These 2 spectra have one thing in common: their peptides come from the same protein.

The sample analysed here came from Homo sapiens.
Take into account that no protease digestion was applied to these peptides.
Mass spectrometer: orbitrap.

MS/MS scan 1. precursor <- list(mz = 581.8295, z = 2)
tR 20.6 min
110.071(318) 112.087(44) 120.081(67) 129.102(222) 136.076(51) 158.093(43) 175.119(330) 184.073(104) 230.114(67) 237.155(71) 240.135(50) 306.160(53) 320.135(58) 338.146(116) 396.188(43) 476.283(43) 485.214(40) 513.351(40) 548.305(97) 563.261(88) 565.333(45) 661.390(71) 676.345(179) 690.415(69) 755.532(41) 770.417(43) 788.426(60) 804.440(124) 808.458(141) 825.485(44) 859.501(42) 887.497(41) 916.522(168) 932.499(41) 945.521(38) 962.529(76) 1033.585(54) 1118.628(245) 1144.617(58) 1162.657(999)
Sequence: TQSRTITVTR (very high, 99%)
Annotated peaks:
1162.66  precursor
175.12  y1
916.52  y8-NH3
690.42  y6
230.11  b2
788.43  b7
112.09  imm. R-NH3
770.42  b7-H2O
158.09  y1-NH3
476.28  y4
859.50  a8
887.50  b8
Apparently also in the isolation window: EAHFLPRHR, charge 2, m/z 581.81; its peaks: b3 338.15, b4 485.21, y4 565.33, y6 825.49, y8 1033.59

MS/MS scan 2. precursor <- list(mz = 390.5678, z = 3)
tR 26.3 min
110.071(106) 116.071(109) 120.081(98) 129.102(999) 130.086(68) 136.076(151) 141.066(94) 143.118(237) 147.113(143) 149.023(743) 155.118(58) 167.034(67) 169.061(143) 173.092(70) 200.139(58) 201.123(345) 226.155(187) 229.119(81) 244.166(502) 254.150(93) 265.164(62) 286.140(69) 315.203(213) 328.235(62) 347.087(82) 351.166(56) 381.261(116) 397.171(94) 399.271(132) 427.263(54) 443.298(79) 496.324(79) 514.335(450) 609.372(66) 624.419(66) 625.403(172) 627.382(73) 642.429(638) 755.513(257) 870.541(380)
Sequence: EGLDIKAKAPK (very high, 99%)
Annotated peaks:
129.10  y1-H2O
642.43  y6
244.17  y2
514.34  y5
870.54  y8
201.12  LD-CO internal
755.51  y7
315.20  y3
226.16  y2-H2O
625.40  y6-NH3
169.06  b2-H2O
147.11  y1
399.27  KAKA internal
397.17  b4-H2O
229.12  LD internal
443.30  y4
286.14  GLD internal
130.09  y1-NH3
328.24  KAK internal
200.14  KA internal
427.26  y8-NH3²⁺

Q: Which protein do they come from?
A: Neuroblast differentiation-associated protein AHNAK (AHNAK, Q09666).